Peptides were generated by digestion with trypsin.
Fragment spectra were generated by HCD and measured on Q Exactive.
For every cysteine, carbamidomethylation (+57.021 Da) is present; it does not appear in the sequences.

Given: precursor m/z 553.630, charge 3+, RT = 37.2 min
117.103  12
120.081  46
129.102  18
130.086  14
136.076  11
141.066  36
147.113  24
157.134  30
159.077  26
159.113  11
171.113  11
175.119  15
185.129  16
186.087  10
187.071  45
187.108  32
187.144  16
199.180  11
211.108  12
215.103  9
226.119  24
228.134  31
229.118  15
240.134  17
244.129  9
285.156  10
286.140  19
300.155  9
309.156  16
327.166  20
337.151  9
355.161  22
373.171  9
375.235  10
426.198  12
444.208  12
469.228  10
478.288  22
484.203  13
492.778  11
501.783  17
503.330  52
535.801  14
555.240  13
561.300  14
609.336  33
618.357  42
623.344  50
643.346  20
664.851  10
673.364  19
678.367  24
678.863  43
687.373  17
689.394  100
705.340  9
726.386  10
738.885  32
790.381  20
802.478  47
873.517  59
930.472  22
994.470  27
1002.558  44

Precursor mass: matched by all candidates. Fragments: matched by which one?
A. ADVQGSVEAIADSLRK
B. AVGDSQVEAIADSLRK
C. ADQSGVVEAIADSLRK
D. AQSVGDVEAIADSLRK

It is A, ADVQGSVEAIADSLRK.

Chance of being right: 99%
Explained peaks:
  147.113 y1
  503.330 y4
  618.357 y5
  689.394 y6
  802.478 y7
  873.517 y8
  1002.558 y9
  501.783 y9(2+)
  623.344 y12(2+)
  687.373 y13(2+)
  187.071 b2
  286.140 b3
  129.102 y1-18
  130.086 y1-17
  492.778 y9-18(2+)
  678.367 y13-18(2+)
  678.863 y13-17(2+)
  159.077 a2
  157.134 internal-AI-28
  159.113 internal-SV-28
  185.129 internal-AI
  186.087 internal-QG
  187.108 internal-SV
  211.108 internal-VE-18
  215.103 internal-DV
  226.119 internal-GSV-18
  228.134 internal-VQ
  229.118 internal-VE
  244.129 internal-GSV
  285.156 internal-VQG
  300.155 internal-VEA
  373.171 internal-GSVE